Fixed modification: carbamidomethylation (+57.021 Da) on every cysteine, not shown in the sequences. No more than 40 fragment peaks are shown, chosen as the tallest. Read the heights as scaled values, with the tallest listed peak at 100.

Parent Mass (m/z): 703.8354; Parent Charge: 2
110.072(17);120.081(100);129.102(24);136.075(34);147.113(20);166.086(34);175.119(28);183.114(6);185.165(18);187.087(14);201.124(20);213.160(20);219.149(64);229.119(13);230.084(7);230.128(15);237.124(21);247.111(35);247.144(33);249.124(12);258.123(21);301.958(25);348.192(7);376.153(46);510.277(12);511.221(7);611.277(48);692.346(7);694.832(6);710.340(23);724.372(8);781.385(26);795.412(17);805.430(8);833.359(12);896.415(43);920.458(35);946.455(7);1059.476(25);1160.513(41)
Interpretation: VFTYDAVGSYER [confident, 99%]
PTMs: none; Chemical formula: C64H91N15O21; Calculated monoisotopic mass: 1405.6514 Da; Share of listed intensity explained: 51%; Bonds covered: 7 of 11; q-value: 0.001; Taxon: Arabidopsis thaliana; Neutral mass: 1405.656 Da
Fragment ions: {"Imm-F": 120.081, "Imm-Y": 136.075, "y(1)": 175.119, "a(2)": 219.149, "b(2)": 247.144, "internal FT": 249.124, "b(3)": 348.192, "y(5)": 611.277, "precursor-H2O++": 694.832, "y(6)": 710.340, "y(7)": 781.385, "y(8)": 896.415, "y(9)": 1059.476, "y(10)": 1160.513}

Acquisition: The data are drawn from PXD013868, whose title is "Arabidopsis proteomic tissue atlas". Sampled organism(s): Arabidopsis thaliana. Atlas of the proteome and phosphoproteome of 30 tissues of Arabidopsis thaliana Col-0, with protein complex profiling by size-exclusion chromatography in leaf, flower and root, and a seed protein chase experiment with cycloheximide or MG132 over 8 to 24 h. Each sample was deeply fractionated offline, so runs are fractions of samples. Digest: trypsin. MS instrument: Q Exactive HF | fragmentation: HCD.